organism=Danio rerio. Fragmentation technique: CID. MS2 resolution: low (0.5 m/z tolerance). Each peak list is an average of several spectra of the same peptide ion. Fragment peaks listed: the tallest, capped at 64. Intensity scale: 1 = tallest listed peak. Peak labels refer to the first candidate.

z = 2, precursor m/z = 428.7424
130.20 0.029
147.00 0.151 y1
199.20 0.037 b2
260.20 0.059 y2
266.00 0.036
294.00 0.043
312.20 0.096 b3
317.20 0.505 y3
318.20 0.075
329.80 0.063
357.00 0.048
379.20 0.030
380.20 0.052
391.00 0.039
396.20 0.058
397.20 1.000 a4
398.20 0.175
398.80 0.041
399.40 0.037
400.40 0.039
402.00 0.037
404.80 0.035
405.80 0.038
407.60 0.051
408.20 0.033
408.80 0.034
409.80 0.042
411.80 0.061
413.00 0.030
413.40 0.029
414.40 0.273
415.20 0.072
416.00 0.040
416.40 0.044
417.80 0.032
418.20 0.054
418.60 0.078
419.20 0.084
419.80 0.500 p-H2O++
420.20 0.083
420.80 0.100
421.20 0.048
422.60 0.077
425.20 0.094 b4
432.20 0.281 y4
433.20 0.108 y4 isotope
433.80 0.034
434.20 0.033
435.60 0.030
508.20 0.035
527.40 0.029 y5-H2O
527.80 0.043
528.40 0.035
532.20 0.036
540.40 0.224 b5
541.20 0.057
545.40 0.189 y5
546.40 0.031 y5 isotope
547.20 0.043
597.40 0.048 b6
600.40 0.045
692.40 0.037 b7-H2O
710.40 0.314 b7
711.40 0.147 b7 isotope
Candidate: E(-18.01)SLIDGIK
Certainty: near certain
Could also be: n/a
Modifications: cyclisation to pyroglutamate on E1; Share of listed intensity explained: 60%; Bonds covered: 6 of 7; Order not shown by the fragments: E1-S2